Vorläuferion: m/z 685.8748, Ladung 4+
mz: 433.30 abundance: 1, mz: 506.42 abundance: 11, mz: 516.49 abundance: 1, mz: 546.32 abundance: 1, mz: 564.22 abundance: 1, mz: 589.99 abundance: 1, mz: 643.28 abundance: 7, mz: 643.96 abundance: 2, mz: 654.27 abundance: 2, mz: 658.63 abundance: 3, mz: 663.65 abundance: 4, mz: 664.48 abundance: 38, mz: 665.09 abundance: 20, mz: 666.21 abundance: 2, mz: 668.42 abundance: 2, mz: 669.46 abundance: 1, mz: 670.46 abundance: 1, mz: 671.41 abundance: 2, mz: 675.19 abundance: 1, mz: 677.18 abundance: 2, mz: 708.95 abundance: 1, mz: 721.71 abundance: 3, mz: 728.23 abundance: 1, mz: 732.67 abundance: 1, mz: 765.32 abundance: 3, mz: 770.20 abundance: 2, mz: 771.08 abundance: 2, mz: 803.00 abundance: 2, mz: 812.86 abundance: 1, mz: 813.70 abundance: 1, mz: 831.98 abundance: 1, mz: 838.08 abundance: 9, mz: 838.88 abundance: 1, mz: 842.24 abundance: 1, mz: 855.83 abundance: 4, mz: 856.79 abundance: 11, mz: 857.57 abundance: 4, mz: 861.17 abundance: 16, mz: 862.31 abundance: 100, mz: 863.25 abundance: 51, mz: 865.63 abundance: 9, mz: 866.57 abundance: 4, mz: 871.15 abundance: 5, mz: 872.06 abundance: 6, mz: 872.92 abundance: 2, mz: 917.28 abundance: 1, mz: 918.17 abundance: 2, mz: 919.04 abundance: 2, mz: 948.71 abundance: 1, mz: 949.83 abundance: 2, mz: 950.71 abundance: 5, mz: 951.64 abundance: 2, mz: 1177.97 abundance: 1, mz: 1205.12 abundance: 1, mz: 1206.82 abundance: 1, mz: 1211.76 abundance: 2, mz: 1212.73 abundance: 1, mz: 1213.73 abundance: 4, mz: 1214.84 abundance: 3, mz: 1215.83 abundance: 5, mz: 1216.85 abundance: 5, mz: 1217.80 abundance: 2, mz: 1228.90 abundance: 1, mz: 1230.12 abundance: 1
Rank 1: (tmtpro)-QLAQK(tmtpro)YNC(cam)DK(tmtpro)MIC(cam)R
Conf.: 0.90
Not ruled out: none
Molecular formula: C99[13C]21H201N27[15N]6O32S3; Bonds covered: 2 of 13; Species: Homo sapiens; Observed mass: 2739.470 Da; Stretches of unproven order: Q1-N7, C8-D9, K10-R14
Peak assignments: {"y5 2+": 506.42, "y7 2+": 643.96, "b9 2+": 865.63}

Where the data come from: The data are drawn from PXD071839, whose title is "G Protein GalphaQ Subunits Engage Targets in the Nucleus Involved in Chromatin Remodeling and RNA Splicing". Species of origin: Homo sapiens. Recorded for this sample: strain: HEK293A; material: cells; extract: streptavidin pulldown of biotinylated proteins; multiplexed conditions: Galphaq(Q209L)-TurboID, Galphaq(wild type)-TurboID, TurboID-CaaX control. The digest was prepared with trypsin. Recorded with CID fragmentation (instrument: Orbitrap Fusion). The fragment scans are low resolution (about ±0.5 m/z).